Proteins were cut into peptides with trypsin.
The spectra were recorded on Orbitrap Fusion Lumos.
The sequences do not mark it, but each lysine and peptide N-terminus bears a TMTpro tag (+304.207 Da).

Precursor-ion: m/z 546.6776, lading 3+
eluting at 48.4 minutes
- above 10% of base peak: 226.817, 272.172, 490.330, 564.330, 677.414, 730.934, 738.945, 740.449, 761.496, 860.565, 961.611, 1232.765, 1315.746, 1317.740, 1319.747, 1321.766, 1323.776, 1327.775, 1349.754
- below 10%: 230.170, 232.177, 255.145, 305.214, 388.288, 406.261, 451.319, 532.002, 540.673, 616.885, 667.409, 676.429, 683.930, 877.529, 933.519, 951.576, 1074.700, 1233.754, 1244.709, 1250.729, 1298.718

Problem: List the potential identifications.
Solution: TGTLTVGKPR
Probability: 99%

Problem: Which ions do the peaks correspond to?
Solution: y2-NH3+ = 255.145, y2+ = 272.172, cleaved tag = 305.214, b1+ = 406.261, precursor-H2O+++ = 540.673, b3+ = 564.330, y9++ = 616.885, b4+ = 677.414, b8++ = 683.930, y4+ = 761.496, y5+ = 860.565, b6+ = 877.529, y6+ = 961.611, y7+ = 1074.700, y9+ = 1232.765

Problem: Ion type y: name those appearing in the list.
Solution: y2, y4, y5, y6, y7 and y9.

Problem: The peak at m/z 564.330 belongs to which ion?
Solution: The ion b3+ gives the peak at m/z 564.330; it corresponds to the first 3 residues (TGT), charge 1+.

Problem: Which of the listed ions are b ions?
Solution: b1, b3, b4, b6 and b8.